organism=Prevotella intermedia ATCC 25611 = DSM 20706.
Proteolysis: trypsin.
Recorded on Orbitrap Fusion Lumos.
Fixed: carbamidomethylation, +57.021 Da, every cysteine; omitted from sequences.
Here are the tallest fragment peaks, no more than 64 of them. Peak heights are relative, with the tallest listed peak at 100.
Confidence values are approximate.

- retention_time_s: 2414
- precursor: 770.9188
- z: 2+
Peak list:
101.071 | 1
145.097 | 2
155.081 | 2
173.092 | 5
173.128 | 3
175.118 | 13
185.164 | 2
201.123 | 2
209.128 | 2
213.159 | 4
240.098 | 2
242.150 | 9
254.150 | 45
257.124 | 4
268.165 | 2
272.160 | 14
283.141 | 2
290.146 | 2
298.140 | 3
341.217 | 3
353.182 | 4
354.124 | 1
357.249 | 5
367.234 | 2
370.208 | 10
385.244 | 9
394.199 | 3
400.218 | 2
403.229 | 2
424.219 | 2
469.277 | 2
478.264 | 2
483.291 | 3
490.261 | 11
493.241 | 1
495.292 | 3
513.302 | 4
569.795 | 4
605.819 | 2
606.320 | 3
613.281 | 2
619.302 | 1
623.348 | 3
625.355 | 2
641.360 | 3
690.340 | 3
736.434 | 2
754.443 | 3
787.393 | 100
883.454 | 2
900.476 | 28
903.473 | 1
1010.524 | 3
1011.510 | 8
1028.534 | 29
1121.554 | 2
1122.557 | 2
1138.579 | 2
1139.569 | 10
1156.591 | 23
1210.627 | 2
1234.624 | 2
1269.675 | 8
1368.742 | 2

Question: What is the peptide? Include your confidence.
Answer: ATVLQQLPAESIDR
Posterior probability: 0.99
Other candidates: none

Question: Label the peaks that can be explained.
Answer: 175.118 -> y1, 290.146 -> y2, 403.229 -> y3, 490.261 -> y4, 619.302 -> y5, 690.340 -> y6, 787.393 -> y7, 394.199 -> y7 2+, 900.476 -> y8, 1028.534 -> y9, 1156.591 -> y10, 1269.675 -> y11, 1368.742 -> y12, 173.092 -> b2, 272.160 -> b3, 385.244 -> b4, 513.302 -> b5, 641.360 -> b6, 754.443 -> b7, 883.454 -> y8-NH3, 1010.524 -> y9-H2O, 1011.510 -> y9-NH3, 1138.579 -> y10-H2O, 1139.569 -> y10-NH3, 569.795 -> y10-H2O 2+, 155.081 -> b2-H2O, 254.150 -> b3-H2O, 367.234 -> b4-H2O, 495.292 -> b5-H2O, 623.348 -> b6-H2O, 736.434 -> b7-H2O, 145.097 -> a2, 357.249 -> a4, 173.128 -> internal TV-CO, 185.164 -> internal VL-CO, 201.123 -> internal TV, 213.159 -> internal VL, 242.150 -> internal LQ, 257.124 -> internal QQ, 298.140 -> internal PAE, 341.217 -> internal VLQ, 370.208 -> internal LQQ, 469.277 -> internal VLQQ, 483.291 -> internal LQQL, 613.281 -> internal PAESID, 101.071 -> immonium Q

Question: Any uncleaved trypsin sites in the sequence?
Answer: No missed sites.

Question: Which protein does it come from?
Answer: TonB-dependent receptor (CUB97_04060, A0A2M8M8G2), residues 213 to 226; number of other genes with the same peptide: 12.

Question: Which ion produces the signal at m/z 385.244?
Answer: Peak m/z 385.244 -> b4: the first 4 residues (ATVL), charge 1+.

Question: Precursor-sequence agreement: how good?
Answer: The calculated m/z comes out at 770.9201, for an error of -1.7 ppm.